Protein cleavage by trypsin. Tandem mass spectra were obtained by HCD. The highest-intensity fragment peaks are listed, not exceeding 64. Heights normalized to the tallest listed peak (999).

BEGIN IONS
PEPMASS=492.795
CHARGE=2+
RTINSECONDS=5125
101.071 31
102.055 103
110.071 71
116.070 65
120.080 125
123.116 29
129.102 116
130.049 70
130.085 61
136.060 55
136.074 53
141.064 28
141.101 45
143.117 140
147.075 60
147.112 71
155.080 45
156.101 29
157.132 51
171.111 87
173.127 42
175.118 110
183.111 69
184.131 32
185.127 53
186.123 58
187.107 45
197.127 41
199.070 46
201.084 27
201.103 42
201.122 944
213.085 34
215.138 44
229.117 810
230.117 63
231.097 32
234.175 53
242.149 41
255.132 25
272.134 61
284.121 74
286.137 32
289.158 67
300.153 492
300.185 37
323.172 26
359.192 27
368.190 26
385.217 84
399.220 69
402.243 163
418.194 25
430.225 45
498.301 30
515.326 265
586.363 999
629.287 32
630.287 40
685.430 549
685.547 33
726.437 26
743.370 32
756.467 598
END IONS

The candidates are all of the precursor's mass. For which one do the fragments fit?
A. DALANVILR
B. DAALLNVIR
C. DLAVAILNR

C fits best. Matches (b and y ions) = 3 for A, 1 for B and 10 for C.

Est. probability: 0.99
Fragment assignments: {"586.36": "y(5)", "201.12": "a(2)", "229.12": "b(2)", "756.47": "y(7)", "685.43": "y(6)", "300.15": "b(3)", "515.33": "y(4)", "402.24": "y(3)", "143.12": "int. AV-CO", "175.12": "y(1)", "171.11": "int. AV", "385.22": "y(3)-NH3", "399.22": "b(4)", "289.16": "y(2)", "230.12": "b(2) isotope", "272.13": "y(2)-NH3", "185.13": "int. LA", "157.13": "int. LA-CO", "242.15": "int. AVA", "498.30": "y(4)-NH3"}